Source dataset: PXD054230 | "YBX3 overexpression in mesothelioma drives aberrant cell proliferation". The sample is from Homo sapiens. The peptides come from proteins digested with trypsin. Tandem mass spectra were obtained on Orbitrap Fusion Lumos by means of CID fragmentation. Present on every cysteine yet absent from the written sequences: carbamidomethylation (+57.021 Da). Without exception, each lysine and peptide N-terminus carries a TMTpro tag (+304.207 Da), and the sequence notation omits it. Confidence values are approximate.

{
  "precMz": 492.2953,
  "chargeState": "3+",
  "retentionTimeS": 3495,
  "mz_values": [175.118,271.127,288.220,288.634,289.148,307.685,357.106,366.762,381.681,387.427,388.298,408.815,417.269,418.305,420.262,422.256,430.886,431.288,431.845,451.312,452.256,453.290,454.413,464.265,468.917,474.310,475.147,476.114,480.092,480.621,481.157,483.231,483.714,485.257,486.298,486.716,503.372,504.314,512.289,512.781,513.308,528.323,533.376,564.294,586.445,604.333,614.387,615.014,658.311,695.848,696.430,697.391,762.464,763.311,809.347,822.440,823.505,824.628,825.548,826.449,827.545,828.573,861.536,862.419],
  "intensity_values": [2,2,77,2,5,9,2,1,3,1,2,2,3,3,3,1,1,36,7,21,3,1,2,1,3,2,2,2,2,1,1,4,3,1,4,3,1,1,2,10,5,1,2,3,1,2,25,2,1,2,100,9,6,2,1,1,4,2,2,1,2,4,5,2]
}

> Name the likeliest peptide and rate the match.
LTENVYK
ID confidence: strong, 95%

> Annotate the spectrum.
- y1, 451.312
- y2, 614.387
- y2++, 307.685
- b1, 418.305
- y3-NH3, 696.430
- prec-H2O+++, 486.298

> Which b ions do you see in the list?
b1.

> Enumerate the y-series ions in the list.
y1 and y2.

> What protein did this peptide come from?
BAR/IMD domain-containing adapter protein 2 (BAIAP2, Q9UQB8), residues 12 to 18.

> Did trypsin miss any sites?
Missed sites: 0.